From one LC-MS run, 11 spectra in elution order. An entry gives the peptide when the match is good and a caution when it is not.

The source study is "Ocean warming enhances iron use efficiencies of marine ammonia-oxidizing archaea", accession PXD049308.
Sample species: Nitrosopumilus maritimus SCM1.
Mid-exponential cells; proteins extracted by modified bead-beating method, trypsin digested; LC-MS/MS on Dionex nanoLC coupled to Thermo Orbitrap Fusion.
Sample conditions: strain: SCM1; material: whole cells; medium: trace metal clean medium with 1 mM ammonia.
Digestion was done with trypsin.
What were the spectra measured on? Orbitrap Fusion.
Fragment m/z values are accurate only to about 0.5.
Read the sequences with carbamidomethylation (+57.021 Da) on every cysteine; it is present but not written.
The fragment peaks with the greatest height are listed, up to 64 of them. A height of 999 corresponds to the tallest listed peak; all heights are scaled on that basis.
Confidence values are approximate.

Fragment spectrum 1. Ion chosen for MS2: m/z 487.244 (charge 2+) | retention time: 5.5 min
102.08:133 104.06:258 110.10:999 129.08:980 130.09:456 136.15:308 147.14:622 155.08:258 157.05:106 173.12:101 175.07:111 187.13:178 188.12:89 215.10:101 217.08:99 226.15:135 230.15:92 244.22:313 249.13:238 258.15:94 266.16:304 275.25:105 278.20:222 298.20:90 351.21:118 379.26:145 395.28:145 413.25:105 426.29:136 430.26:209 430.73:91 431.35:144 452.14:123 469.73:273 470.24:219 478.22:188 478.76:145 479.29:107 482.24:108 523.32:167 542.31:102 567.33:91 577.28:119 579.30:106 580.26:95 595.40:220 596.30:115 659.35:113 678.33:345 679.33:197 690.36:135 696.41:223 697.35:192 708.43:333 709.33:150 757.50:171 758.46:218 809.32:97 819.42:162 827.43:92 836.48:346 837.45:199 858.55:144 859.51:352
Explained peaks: 147.14 [y1 +K], 278.20 [y2 +M], 379.26 [y3 +T], 579.30 [y5 +SL], 708.43 [y6 +E], 836.48 [y7 +Q], 266.16 [b2 +HQ], 395.28 [b3 +E], 482.24 [b4 +S], 595.40 [b5 +L], 696.41 [b6 +T], 827.43 [b7 +M], 129.08 [y1-H2O], 690.36 [y6-H2O], 819.42 [y7-NH3], 249.13 [b2-NH3], 577.28 [b5-H2O], 678.33 [b6-H2O], 809.32 [b7-H2O], 478.22 [p-H2O 2+], 104.06 [imm M], 596.30 [b5 isotope], 709.33 [y6 isotope], 837.45 [y7 isotope]
Peptide candidates:
1. HQESLTMK (prob. 0.99)
Intensity explained: 45%

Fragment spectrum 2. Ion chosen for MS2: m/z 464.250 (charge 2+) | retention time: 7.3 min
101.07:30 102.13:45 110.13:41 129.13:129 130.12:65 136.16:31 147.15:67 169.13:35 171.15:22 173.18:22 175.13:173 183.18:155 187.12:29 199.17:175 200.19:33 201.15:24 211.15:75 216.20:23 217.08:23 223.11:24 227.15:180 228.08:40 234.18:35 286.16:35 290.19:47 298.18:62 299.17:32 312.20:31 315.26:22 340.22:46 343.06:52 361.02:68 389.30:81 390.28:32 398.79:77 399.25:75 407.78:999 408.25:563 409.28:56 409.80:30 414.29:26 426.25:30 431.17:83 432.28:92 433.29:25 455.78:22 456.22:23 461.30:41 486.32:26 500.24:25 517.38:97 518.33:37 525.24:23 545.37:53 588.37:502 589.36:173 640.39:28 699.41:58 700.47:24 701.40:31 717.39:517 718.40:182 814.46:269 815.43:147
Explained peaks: 175.13 [y1 +R], 290.19 [y2 +D], 389.30 [y3 +V], 517.38 [y4 +Q], 588.37 [y5 +A], 717.39 [y6 +E], 814.46 [y7 +P], 407.78 [y7 2+], 211.15 [b2 +LP], 340.22 [b3 +E], 699.41 [y6-H2O], 183.18 [a2], 312.20 [a3], 518.33 [y4 isotope], 589.36 [y5 isotope], 718.40 [y6 isotope], 815.43 [y7 isotope]
Peptide candidates:
1. LPEAQVDR (prob. 0.99)
Intensity explained: 57%

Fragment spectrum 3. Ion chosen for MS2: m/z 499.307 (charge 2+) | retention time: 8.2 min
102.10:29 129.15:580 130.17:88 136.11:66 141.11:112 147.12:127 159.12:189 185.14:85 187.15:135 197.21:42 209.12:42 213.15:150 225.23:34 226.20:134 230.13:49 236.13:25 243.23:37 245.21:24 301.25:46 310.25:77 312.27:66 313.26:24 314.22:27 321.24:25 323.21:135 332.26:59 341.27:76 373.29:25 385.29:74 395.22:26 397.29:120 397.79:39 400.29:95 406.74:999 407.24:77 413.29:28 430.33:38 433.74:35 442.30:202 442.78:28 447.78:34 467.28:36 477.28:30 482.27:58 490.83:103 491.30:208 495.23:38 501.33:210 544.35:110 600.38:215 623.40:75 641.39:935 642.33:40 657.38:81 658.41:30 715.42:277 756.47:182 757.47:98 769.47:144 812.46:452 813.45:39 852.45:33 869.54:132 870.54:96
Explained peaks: 147.12 [y1 +K], 373.29 [y3 +PE], 430.33 [y4 +G], 544.35 [y5 +N], 657.38 [y6 +I], 756.47 [y7 +V], 869.54 [y8 +L], 341.27 [b3 +KLV], 129.15 [y1-H2O], 413.29 [y4-NH3], 852.45 [y8-NH3], 225.23 [b2-NH3], 323.21 [b3-H2O], 658.41 [y6 isotope], 757.47 [y7 isotope]
Peptide candidates:
1. KLVINGPEK (prob. 0.90)
Intensity explained: 22%

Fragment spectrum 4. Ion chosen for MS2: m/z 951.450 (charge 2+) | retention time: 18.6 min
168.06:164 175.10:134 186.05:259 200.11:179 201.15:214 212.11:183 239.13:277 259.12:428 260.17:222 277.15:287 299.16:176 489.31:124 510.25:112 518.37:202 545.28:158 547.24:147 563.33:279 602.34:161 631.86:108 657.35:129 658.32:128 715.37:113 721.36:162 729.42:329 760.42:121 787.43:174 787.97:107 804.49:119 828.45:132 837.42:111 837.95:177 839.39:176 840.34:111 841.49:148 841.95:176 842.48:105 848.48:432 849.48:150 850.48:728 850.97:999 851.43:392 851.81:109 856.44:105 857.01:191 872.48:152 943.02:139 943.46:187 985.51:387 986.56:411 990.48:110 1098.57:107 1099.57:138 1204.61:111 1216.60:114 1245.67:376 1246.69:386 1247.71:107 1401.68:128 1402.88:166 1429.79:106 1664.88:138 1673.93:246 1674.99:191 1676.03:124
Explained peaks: 518.37 [y4], 848.48 [y7 +NTD], 985.51 [y8 +H], 1098.57 [y9 +I], 1245.67 [y10 +F], 1401.68 [y12 +GV], 850.48 [y15 2+ +PNS], 657.35 [b7], 804.49 [b8 +F], 841.49 [y15-H2O 2+], 787.43 [b8-NH3], 175.10 [a2], 849.48 [y7 isotope]
Peptide candidates:
1. SDPNSGVFIHNTDEEIK (prob. 0.99)
Intensity explained: 24%

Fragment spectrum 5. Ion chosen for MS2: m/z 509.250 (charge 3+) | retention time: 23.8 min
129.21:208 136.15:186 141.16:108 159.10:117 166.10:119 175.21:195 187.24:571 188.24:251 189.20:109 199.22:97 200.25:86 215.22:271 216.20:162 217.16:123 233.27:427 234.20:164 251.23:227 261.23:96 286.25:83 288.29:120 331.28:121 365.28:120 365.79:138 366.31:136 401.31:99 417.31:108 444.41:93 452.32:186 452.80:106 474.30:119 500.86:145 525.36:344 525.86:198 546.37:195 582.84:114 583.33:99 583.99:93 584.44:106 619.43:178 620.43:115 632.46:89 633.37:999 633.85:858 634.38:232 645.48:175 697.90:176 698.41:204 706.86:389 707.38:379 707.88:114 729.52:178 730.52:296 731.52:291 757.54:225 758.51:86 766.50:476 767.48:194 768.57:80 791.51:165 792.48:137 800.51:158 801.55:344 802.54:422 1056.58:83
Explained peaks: 175.21 [y1 +R], 331.28 [y2 +R], 525.36 [y8 2+], 582.84 [y9 2+ +D], 633.37 [y10 2+ +T], 706.86 [y11 2+ +F], 261.23 [b2 +LF], 233.27 [a2]
Peptide candidates:
1. LFTDLEMESERR (prob. 0.99)
Intensity explained: 20%

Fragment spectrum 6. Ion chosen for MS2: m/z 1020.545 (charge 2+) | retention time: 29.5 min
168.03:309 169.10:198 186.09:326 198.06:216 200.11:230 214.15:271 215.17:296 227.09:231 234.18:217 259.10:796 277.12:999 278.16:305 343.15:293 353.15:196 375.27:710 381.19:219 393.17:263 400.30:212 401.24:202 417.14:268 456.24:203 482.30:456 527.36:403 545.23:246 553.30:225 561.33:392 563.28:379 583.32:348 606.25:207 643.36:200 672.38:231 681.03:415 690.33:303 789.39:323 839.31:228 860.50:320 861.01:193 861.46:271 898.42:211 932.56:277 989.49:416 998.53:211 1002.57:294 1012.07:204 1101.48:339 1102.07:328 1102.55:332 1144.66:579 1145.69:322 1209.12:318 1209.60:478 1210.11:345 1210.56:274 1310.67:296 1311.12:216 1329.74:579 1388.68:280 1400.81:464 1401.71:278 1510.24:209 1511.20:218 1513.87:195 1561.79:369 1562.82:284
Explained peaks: 932.56 [y8], 1144.66 [y10 +PD], 1329.74 [y12 +GQ], 1400.81 [y13 +A], 1513.87 [y14 +I], 343.15 [b4], 456.24 [b5 +I], 527.36 [b6 +A], 1145.69 [y10 isotope], 1401.71 [y13 isotope]
Peptide candidates:
1. DGGLIAIAGQPDAPNVEFKK (prob. 0.90)
Intensity explained: 18%

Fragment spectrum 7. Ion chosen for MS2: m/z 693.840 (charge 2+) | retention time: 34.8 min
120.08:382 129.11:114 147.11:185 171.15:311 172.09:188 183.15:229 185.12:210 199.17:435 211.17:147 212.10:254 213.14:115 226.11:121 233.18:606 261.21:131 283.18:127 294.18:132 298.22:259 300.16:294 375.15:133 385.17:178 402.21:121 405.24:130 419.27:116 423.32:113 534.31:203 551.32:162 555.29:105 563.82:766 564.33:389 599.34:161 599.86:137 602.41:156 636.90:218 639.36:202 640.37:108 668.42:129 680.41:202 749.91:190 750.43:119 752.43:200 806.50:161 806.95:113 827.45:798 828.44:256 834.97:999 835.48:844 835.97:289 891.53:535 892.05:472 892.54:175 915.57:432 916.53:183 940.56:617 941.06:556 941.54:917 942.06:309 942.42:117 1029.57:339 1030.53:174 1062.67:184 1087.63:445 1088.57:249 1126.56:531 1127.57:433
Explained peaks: 147.11 [y1 +K], 294.18 [y2 +F], 423.32 [y3 +E], 551.32 [y4 +Q], 680.41 [y5 +E], 827.45 [y6 +F], 940.56 [y7 +L], 1087.63 [y8 +F], 172.09 [b2 +GN], 300.16 [b3 +Q], 129.11 [y1-H2O], 534.31 [y4-NH3], 283.18 [b3-NH3], 419.27 [a4], 405.24 [y3-H2O or y6-H2O 2+], 120.08 [imm F], 828.44 [y6 isotope], 1088.57 [y8 isotope]
Peptide candidates:
1. GNQFLFEQEFK (prob. 0.99)
Intensity explained: 25%

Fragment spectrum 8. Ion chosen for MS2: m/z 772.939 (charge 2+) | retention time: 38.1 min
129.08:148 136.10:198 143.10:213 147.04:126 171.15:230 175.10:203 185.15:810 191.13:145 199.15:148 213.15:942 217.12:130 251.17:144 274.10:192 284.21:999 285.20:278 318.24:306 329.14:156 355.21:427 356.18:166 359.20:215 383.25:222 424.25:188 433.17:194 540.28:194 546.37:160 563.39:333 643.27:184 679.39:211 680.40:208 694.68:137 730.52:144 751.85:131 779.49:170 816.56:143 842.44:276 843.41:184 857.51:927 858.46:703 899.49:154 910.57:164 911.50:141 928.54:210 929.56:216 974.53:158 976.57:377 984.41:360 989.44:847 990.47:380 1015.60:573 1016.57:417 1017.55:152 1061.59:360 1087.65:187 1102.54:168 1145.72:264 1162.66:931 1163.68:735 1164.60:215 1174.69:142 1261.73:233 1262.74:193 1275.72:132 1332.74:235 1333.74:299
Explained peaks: 147.04 [y1 +K], 318.24 [y3 +NG], 433.17 [y4 +D], 546.37 [y5 +L], 857.51 [y8 +PLT], 928.54 [y9 +A], 1015.60 [y10 +S], 1162.66 [y11 +F], 1261.73 [y12 +V], 1332.74 [y13 +A], 213.15 [b2 +VI], 284.21 [b3 +A], 383.25 [b4 +V], 129.08 [y1-H2O], 910.57 [y9-H2O], 185.15 [a2], 1016.57 [y10 isotope], 1163.68 [y11 isotope], 1262.74 [y12 isotope]
Peptide candidates:
1. VIAVFSAPLTLDNGK (prob. 0.99)
Intensity explained: 45%

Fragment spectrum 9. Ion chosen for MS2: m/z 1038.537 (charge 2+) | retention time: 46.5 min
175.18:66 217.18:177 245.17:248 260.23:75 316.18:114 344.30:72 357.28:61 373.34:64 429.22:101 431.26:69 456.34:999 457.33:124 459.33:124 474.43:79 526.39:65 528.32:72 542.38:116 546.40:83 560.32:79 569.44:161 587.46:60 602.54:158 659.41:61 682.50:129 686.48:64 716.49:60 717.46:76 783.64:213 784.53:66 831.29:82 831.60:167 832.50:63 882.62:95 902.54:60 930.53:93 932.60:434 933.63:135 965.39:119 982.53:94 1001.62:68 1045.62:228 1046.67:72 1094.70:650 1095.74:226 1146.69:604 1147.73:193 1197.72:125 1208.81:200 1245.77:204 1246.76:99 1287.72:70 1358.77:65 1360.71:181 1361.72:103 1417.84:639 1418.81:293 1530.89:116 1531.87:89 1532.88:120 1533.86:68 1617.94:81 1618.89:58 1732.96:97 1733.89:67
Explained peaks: 456.34 [y4], 569.44 [y5 +I], 1197.72 [y11-NH3], 459.33 [b4-NH3], 587.46 [b5-NH3], 716.49 [b6-NH3], 1045.62 [b9-H2O], 965.39 [y17 2+ or b17 2+], 457.33 [y4 isotope], 1046.67 [b9-H2O isotope]
Peptide candidates:
1. FKAEKEENSPDMTIIVPK (prob. 0.60)
2. other (prob. 0.40)

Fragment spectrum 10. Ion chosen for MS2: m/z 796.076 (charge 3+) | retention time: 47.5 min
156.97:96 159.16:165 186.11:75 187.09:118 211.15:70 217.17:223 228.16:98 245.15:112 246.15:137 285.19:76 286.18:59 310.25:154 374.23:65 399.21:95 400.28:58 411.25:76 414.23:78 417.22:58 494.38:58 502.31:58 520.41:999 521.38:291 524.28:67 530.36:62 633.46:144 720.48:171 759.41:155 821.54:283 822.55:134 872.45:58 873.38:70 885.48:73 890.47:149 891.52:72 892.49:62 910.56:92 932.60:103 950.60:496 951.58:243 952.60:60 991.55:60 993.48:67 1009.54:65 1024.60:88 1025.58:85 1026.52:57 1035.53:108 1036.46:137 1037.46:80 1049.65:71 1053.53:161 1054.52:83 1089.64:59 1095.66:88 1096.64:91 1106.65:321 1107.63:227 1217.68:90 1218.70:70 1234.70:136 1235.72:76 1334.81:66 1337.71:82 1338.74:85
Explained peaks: 310.25 [y2 +YK], 520.41 [y4 +PL], 633.46 [y5 +I], 720.48 [y6 +S], 821.54 [y7 +T], 411.25 [y7 2+], 950.60 [y8 +E], 1049.65 [y9 +V], 1106.65 [y10 +G], 1234.70 [y11 +Q], 245.15 [b2 +ML], 417.22 [b4 +TA], 530.36 [b5 +L], 759.41 [b7 +ND], 890.47 [b8 +M], 1053.53 [b9 +Y], 1337.71 [b12 +VQG], 932.60 [y8-H2O], 1089.64 [y10-NH3], 1217.68 [y11-NH3], 228.16 [b2-NH3], 399.21 [b4-H2O], 873.38 [b8-NH3], 1035.53 [b9-H2O], 1036.46 [b9-NH3], 217.17 [a2], 521.38 [y4 isotope], 822.55 [y7 isotope], 891.52 [b8 isotope], 951.58 [y8 isotope], 1037.46 [b9-NH3 isotope], 1054.52 [b9 isotope], 1107.63 [y10 isotope], 1218.70 [y11-NH3 isotope], 1235.72 [y11 isotope], 1338.74 [b12 isotope]
Peptide candidates:
1. MLTALNDMYVQGVETSIPLYK (prob. 0.99)
Intensity explained: 73%

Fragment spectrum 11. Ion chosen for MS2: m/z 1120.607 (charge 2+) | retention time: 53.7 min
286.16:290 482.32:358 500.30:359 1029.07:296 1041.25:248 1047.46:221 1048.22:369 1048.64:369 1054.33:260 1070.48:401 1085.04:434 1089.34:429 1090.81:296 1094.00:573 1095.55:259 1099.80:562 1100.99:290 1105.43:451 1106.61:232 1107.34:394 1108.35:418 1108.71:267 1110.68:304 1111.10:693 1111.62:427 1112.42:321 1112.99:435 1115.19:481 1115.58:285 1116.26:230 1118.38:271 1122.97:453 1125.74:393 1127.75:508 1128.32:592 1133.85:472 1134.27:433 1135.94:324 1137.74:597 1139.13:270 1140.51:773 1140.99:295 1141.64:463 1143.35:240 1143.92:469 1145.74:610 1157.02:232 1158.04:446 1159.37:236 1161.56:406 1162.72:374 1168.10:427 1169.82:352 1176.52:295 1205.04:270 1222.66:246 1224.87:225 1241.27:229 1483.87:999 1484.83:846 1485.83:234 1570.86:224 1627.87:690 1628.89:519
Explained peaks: 1145.74 [y11], 1483.87 [y14 +PQL], 1570.86 [y15 +S], 1627.87 [y16 +G], 286.16 [b3 +GDI], 500.30 [b5 +IT], 1095.55 [b11], 482.32 [b5-H2O], 1111.62 [p-H2O 2+], 1484.83 [y14 isotope], 1628.89 [y16 isotope]
Peptide candidates:
1. GDIITLGSPQLGLEEISELAGK (prob. 0.90)
Intensity explained: 22%